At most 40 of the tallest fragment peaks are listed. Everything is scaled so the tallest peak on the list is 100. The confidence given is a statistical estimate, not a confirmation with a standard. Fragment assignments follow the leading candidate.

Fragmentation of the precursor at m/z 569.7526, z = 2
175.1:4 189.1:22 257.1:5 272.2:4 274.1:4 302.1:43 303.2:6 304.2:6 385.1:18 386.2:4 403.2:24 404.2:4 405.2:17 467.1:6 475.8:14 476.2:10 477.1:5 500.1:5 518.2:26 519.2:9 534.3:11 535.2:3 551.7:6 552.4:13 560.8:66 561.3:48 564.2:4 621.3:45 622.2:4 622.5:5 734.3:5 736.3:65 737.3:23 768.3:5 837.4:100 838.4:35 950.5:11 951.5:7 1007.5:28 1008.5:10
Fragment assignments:
mz,ion
175.1,y1+ +R
304.2,y2+ +E
405.2,y3+ +T
534.3,y4+ +E
621.3,y5+ +S
736.3,y6+ +D
837.4,y7+ +T
950.5,y8+ +L
475.8,y8++
1007.5,y9+ +G
189.1,b2+ +MG
302.1,b3+ +L
403.2,b4+ +T
518.2,b5+ +D
734.3,b7+ +SE
385.1,b4-H2O+
274.1,a3+
560.8,prec-H2O++
404.2,b4+ isotope
519.2,b5+ isotope
535.2,y4+ isotope
622.2,y5+ isotope
737.3,y6+ isotope
838.4,y7+ isotope
951.5,y8+ isotope
1008.5,y9+ isotope
Likeliest peptide: MGLTDSETER
Estimated probability: 99%
Molecular formula: C44H75N13O20S | Monoisotopic mass: 1137.4972 Da | Share of listed intensity explained: 83% | Bond coverage: 9 of 9 | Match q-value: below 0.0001 | Source protein: Glycerophosphocholine acyltransferase 1 (AB1Y20_001003, A0AB34KAQ7) | Position in protein: 164-173 | Organism: Prymnesium parvum | Neutral mass: 1137.491 Da

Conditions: Derived from Prymnesium parvum. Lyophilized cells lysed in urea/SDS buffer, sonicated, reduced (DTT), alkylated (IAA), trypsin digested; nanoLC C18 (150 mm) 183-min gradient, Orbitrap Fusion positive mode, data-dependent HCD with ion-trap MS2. Conditions of this sample: strain: 12B1; material: lyophilized cell pellet; extract: tryptic peptides (urea/SDS lysate). Proteins were proteolysed with trypsin. The peptide ions were fragmented by CID; the mass spectrometer was Orbitrap Fusion. Low-resolution MS/MS; allow 0.5 m/z on fragment masses.